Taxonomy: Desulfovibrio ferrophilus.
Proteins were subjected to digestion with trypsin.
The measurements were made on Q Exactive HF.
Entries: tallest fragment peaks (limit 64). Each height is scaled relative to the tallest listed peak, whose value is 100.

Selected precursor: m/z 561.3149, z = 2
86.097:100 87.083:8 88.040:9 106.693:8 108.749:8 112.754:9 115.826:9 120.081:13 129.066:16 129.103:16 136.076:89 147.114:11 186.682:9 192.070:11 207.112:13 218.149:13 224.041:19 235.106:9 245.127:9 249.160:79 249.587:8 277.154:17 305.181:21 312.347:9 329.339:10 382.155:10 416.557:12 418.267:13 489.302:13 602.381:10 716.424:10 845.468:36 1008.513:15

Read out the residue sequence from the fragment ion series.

The precursor m/z of 561.3149 at charge 2+ translates to a neutral mass of 1120.615 Da.

The y ions, taken from the C-terminus, build up from water plus a proton (19.018):
y1 147.114: +128.096 = K
y2 218.149: +71.035 = A
y3 305.181: +87.032 = S
y4 418.267: +113.086 = L/I
y5 489.302: +71.035 = A
y6 602.381: +113.079 = L/I
y7 716.424: +114.043 = N
y8 845.468: +129.044 = E
MH+ exceeds the last y ion by 276.15, corresponding to a mass that would fit L/I + Y

These steps get as far as [276.15 Da]ENLALSAK, leaving the gaps open. L = Leu or Ile.

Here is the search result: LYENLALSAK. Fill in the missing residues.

LY weighs 276.147, for the gap of 276.15.
Calculated mass 1120.613 Da; observed 1120.615 Da.

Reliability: secure, 99%
Annotated peaks: 86.097 is imm(L/I); 129.103 is y1-H2O; 136.076 is imm(Y); 147.114 is y1; 218.149 is y2; 249.160 is a2; 277.154 is b2; 305.181 is y3; 418.267 is y4; 489.302 is y5; 602.381 is y6; 716.424 is y7; 845.468 is y8